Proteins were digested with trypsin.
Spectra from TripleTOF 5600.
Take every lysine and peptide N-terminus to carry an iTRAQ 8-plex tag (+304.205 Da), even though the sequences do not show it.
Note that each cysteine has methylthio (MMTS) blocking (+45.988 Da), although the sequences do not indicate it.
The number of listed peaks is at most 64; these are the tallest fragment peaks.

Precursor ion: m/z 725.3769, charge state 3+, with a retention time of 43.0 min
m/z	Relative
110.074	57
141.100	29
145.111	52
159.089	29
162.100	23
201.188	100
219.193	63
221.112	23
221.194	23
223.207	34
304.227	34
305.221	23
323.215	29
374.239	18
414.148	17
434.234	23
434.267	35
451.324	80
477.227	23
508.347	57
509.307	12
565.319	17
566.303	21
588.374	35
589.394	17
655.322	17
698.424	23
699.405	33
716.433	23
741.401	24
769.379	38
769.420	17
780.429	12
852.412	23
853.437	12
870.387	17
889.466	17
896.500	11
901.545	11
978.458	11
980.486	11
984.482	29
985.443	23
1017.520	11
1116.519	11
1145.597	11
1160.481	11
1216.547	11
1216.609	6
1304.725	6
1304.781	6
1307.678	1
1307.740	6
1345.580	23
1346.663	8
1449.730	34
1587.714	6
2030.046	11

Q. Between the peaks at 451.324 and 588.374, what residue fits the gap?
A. The two peaks differ by 137.050; this matches histidine (H), residue mass 137.059.

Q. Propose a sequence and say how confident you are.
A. EMGFTNMTEIQHK (99%)

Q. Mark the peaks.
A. 451.324 = y1 | 588.374 = y2 | 698.424 = y3-H2O | 699.405 = y3-NH3 | 716.433 = y3 | 769.379 = b4 | 852.412 = b5-H2O | 984.482 = b6 | 1216.547 = b8 | 1345.580 = b9

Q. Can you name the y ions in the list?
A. y1, y2 and y3.

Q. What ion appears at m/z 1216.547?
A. m/z 1216.547 is identified as b8, representing the first 8 residues (EMGFTNMT), charge 1+.

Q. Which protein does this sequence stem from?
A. ATP-dependent RNA helicase DDX18 (DDX18, Q9NVP1), residues 196 to 208.

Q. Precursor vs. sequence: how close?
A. Against the calculated m/z of 725.3780, the error is -1.5 ppm.